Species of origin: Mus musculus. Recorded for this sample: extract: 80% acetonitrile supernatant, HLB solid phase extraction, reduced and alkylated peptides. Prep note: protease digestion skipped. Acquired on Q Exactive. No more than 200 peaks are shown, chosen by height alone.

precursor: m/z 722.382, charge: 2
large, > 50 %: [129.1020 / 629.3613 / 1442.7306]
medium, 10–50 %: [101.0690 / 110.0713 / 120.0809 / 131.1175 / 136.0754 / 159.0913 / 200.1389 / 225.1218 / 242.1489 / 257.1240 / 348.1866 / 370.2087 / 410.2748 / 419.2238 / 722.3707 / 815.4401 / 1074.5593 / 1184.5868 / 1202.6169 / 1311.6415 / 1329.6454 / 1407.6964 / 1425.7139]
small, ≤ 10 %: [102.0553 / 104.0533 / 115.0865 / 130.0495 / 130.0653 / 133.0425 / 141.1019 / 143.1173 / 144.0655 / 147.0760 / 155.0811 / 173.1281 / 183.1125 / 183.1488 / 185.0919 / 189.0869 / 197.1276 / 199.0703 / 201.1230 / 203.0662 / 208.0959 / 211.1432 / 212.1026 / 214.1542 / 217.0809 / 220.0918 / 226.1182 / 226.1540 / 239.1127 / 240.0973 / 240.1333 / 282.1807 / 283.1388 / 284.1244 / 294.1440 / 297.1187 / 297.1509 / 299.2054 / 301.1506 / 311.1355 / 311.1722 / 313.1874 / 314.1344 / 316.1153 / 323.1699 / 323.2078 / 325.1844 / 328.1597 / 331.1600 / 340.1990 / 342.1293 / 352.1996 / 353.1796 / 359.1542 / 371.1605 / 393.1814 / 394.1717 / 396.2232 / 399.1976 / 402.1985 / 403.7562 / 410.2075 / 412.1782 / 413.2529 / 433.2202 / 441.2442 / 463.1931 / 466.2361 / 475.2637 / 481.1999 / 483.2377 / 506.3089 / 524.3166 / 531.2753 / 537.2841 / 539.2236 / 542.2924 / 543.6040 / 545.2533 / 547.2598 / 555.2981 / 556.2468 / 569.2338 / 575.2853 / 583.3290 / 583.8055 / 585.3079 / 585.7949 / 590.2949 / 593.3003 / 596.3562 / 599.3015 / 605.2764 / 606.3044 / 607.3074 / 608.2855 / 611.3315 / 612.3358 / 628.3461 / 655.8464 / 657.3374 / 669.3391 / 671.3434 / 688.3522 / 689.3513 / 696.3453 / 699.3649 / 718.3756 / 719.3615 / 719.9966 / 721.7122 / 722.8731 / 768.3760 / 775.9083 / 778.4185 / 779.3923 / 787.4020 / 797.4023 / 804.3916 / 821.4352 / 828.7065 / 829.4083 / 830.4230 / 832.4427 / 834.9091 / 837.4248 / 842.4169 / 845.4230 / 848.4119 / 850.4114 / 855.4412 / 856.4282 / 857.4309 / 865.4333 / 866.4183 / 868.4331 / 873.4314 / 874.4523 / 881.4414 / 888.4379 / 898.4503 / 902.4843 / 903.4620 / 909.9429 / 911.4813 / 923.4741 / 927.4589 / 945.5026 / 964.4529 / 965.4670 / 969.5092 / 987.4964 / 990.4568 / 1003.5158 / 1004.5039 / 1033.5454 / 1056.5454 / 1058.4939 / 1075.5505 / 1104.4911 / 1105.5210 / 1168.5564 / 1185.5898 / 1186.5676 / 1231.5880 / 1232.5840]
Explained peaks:
m/z 159.0913: Imm-W
m/z 203.0662: y2-NH3
m/z 214.1542: a2
m/z 220.0918: y2
m/z 225.1218: b2-NH3
m/z 242.1489: b2
m/z 282.1807: internal PLA
m/z 283.1388: internal QAT-H2O
m/z 301.1506: internal QAT
m/z 328.1597: internal QQA
m/z 331.1600: y3-NH3
m/z 348.1866: y3
m/z 352.1996: b3-H2O
m/z 353.1796: b3-NH3
m/z 370.2087: b3
m/z 402.1985: y4-NH3
m/z 410.2748: internal PLAK
m/z 413.2529: a4
m/z 419.2238: y4
m/z 441.2442: b4
m/z 524.3166: internal PLAKN
m/z 542.2924: b5
m/z 593.3003: y11-NH3 2+
m/z 612.3358: y6-NH3
m/z 629.3613: y6
m/z 797.4023: b7-H2O
m/z 815.4401: y7
m/z 902.4843: y8
m/z 1003.5158: y9
m/z 1056.5454: y10-H2O
m/z 1074.5593: y10
m/z 1202.6169: y11
Peptide candidates:
- LQQATSWPLAKNS, confident, 99%
Mods: none; Explained intensity: 28%; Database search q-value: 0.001; Source protein: BPI fold-containing family A member 2 (Bpifa2, P07743); Location: 53-65; Organism: Mus musculus; Measured neutral mass: 1442.749 Da